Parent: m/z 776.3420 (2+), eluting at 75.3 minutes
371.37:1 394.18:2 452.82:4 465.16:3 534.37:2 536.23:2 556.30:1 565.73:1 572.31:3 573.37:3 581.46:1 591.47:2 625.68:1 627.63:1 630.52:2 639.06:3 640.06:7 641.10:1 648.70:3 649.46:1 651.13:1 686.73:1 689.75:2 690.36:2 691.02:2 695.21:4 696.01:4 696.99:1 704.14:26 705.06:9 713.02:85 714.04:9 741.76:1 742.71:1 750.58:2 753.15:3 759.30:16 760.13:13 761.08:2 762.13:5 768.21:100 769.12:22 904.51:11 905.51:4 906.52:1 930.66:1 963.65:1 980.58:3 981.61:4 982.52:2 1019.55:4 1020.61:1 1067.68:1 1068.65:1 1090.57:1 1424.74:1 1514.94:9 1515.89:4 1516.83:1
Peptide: no reliable match

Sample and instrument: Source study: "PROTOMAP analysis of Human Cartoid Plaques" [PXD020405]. The analysed material came from Homo sapiens. Recorded for this sample: material: carotid atherosclerotic plaque tissue; clinical group: carotid atherosclerosis; method: SDS-PAGE in-gel tryptic digest, label-free LC-MS/MS; fraction: gel band 6. enzyme=trypsin. Fragmented by CID. Fragment tolerance: 0.5 m/z.